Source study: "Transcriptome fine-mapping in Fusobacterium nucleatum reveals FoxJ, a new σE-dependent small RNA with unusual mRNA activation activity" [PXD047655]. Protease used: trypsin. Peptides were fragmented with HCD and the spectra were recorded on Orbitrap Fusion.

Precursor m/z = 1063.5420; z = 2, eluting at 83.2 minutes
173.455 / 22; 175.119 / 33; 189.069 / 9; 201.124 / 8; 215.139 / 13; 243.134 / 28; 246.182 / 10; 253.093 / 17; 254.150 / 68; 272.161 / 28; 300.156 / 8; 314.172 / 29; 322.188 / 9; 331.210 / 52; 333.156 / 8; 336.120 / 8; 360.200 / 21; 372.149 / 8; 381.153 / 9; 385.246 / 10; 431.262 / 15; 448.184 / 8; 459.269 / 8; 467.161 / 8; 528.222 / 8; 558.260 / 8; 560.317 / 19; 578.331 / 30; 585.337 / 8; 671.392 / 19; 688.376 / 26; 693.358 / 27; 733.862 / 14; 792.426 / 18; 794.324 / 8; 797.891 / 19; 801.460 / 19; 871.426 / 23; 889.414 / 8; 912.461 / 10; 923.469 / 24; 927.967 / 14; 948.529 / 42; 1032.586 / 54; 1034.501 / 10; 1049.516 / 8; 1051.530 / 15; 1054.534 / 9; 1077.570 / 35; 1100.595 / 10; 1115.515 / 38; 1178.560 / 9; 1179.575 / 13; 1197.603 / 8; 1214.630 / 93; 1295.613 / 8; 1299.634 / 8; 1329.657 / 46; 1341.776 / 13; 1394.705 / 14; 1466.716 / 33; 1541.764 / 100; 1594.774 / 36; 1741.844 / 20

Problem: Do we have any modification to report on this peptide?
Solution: No modification to report.

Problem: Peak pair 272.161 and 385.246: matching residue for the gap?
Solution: Measured gap 113.085 versus residue mass 113.084: a match to leucine or isoleucine (L/I).

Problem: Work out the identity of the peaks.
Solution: y1 +R = 175.12, y3 +AN = 360.20, y4 +V = 459.27, y5 +T = 560.32, y6 +Q = 688.38, y7 +I = 801.46, y8 +F = 948.53, y9 +E = 1077.57, y10 +H = 1214.63, y11 +D = 1329.66, y12 +H = 1466.72, y12²⁺ = 733.86, y14 +GA = 1594.77, y14²⁺ = 797.89, y15 +F = 1741.84, y15²⁺ = 871.43, y16²⁺ +L = 927.97, b3 +GTI = 272.16, b4 +L = 385.25, b9 = 912.46, b10 +H = 1049.52, b11 +E = 1178.56, y10-NH3 = 1197.60, b3-H2O = 254.15, prec-H2O²⁺ = 1054.53, TV internal = 201.12, TI internal = 215.14, HD internal = 253.09, GAHD internal = 381.15

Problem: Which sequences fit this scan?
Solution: GTILFGAHDHEFIQTVANR
ID confidence: 99%

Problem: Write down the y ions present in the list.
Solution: y1, y3, y4, y5, y6, y7, y8, y9, y10, y11, y12, y14, y15 and y16.

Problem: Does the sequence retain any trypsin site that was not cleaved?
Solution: No.

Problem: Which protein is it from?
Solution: ABC transporter, ATP-binding protein (HMPREF0397_0640, D5RBQ5), residues 487 to 505.